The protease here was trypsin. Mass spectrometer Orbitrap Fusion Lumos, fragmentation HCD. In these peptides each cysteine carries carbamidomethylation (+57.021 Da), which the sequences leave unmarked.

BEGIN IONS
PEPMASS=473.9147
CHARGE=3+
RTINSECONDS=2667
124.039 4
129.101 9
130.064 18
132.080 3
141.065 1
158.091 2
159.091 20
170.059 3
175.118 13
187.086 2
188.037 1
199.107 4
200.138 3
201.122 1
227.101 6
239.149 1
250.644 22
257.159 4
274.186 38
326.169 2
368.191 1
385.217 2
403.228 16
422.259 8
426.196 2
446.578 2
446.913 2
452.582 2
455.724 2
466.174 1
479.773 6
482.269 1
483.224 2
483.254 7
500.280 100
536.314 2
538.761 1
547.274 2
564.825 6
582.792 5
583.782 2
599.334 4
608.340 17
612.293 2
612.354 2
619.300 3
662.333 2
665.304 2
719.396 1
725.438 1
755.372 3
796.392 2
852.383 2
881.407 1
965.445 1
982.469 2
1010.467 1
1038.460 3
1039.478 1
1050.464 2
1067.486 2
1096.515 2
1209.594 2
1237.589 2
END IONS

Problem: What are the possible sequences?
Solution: GM[Oxidation]SGLDTLNALRR (high)

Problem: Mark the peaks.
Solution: 608.340 = y(11)^2, 175.118 = y(1), 422.259 = y(7)^2, 564.825 = y(10)^2, 479.773 = y(8)^2, 599.334 = y(11)-H2O^2, 158.091 = y(1)-NH3, 612.354 = y(5)-NH3, 452.582 = p-CH4SO^3, 536.314 = y(9)^2, 725.438 = y(6)-NH3, 141.065 = b(2)-CH4SO

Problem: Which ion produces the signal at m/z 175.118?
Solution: m/z 175.118 is assigned as y(1), that is, the last residue (R), charge 1+.